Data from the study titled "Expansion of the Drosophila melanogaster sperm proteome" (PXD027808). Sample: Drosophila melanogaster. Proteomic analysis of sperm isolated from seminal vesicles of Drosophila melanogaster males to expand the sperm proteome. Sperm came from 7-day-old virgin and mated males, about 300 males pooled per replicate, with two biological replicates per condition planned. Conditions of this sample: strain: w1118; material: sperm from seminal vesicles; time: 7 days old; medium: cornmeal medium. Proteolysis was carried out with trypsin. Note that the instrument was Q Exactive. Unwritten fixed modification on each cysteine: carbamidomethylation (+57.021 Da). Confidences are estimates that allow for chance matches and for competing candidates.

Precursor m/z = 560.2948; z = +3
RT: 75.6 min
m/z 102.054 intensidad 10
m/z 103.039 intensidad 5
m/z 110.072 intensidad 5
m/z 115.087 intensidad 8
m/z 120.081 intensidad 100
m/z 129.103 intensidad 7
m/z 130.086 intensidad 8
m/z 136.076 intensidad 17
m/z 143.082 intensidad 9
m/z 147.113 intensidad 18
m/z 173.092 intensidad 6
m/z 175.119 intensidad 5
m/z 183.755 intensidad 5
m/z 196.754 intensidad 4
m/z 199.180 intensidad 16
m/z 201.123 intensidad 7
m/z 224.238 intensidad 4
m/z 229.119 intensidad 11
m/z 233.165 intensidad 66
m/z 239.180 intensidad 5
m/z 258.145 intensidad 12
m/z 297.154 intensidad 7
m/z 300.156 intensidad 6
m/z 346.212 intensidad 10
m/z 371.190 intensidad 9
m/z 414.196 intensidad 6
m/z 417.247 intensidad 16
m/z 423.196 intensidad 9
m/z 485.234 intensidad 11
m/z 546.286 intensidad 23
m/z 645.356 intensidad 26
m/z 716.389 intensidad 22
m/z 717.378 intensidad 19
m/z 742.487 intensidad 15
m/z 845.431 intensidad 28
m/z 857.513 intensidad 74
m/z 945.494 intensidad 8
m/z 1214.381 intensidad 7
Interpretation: AATAYSGIVEAVEAAQK
Confidence: almost certain
Molecular formula: C73H119N19O26
Calculated monoisotopic mass: 1677.8574 Da
Matched intensity: 38%
Measured neutral mass: 1677.863 Da
Peak assignments: y(8) 845.431 | y(6) 645.356 | y(5) 546.286 | y(7) 716.389 | y(1) 147.113 | imm. Y 136.076 | y(4) 417.247 | y(2)-NH3 258.145 | imm. E 102.054 | y(3) 346.212 | b(2) 143.082 | int(AVEA) 371.190 | y(1)-NH3 130.086 | a(2) 115.087 | y(1)-H2O 129.103 | b(4)-H2O 297.154 | int(VEA) 300.156